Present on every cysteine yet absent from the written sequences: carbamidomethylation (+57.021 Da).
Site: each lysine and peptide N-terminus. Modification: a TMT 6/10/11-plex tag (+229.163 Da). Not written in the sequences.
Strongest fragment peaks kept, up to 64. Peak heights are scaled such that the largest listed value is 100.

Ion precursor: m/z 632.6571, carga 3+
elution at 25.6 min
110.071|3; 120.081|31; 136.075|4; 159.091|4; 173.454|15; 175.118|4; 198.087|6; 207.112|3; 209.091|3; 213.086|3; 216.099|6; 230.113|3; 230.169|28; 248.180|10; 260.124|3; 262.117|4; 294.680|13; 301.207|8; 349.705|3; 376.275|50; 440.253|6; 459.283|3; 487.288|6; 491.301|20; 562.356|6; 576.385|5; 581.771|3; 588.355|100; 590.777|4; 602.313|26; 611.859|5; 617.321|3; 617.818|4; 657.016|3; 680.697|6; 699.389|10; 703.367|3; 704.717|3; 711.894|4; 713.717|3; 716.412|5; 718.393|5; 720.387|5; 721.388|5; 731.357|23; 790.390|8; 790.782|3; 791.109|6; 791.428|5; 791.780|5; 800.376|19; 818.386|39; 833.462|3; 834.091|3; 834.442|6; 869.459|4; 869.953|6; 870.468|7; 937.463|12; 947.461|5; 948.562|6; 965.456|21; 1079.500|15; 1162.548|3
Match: AWDESFNTQPDK
Assignment confidence: confident
PTMs: only the fixed ones
Cleavages seen: 11 of 11
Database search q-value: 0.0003
Order taken from the database: none
Annotated peaks: y1 +K (376.275), y2 +D (491.301), y3 +P (588.355), y3^2 (294.680), y4 +Q (716.412), b1 +A (301.207), b2 +W (487.288), b3 +D (602.313), b4 +E (731.357), b5 +S (818.386), b6 +F (965.456), b7 +N (1079.500), y4-NH3 (699.389), y4-H2O^2 (349.705), b5-H2O (800.376), a5 (790.390), a6 (937.463), int(NT-H2O) (198.087), int(PD) (213.086), int(NT) (216.099), int(TQ) (230.113), int(FN) (262.117), F immonium (120.081), W immonium (159.091), tag ion (230.169)

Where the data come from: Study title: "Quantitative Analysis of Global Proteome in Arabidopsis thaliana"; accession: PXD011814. The sample was obtained from Arabidopsis thaliana. Experimental condition: material: seedling. enzyme=trypsin. Fragmentation: HCD; instrument: Q Exactive.